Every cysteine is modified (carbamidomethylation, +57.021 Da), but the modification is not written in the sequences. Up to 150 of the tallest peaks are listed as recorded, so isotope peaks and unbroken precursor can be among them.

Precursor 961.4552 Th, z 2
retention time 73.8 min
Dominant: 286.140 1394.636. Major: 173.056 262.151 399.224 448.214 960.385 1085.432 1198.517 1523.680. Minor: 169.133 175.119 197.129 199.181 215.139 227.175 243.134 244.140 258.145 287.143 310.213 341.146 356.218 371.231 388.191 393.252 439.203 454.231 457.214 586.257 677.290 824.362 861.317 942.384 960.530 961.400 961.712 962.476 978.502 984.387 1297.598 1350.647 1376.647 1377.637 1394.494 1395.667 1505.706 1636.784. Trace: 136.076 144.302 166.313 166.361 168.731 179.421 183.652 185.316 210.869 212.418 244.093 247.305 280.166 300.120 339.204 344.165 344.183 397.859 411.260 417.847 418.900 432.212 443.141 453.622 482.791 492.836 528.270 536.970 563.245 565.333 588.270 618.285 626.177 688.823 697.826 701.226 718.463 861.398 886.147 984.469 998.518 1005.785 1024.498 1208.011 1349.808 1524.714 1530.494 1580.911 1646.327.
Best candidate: (+43.01)-ELIEPVLTCFNDADSR (confidence 0.99)
Chemical formula: C81H128N22O30S | Theoretical neutral mass: 1920.8887 Da | Matched intensity: 67% | Bonds covered: 14 of 15 | Taxon: Homo sapiens | Order not fixed by the main ion series: A13-D14
Fragment annotation:
169.13: internal-PV-28
173.06: b(1)
175.12: y(1)
197.13: internal-PV
199.18: internal-LI-28
215.14: internal-LT
227.18: internal-LI
243.13: internal-IE
244.14: y(2)-18
258.15: a(2)
262.15: y(2)
286.14: b(2)
287.14: b(2)+i
310.21: internal-PVL
356.22: internal-LIE
371.23: a(3)
399.22: b(3)
411.26: internal-PVLT
448.21: y(4)
528.27: b(4)
563.25: y(5)
677.29: y(6)
688.82: y(12)-18(2+)
697.83: y(12)(2+)
824.36: y(7)
984.39: y(8)
1085.43: y(9)
1198.52: y(10)
1297.60: y(11)
1394.64: y(12)
1523.68: y(13)
1636.78: y(14)

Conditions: Sample source (organism): Homo sapiens. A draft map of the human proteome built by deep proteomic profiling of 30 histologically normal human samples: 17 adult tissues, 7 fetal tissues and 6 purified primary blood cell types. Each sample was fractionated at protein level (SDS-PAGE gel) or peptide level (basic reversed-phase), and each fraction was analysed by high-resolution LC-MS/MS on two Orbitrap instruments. Sample details: clinical group: histologically normal; time: adult; material: monocytes; extract: basic reversed-phase peptide fractionation; method: basic reversed-phase fractionation, LTQ Orbitrap Elite; fraction: 11. The sample was digested using trypsin. Dissociation method: HCD.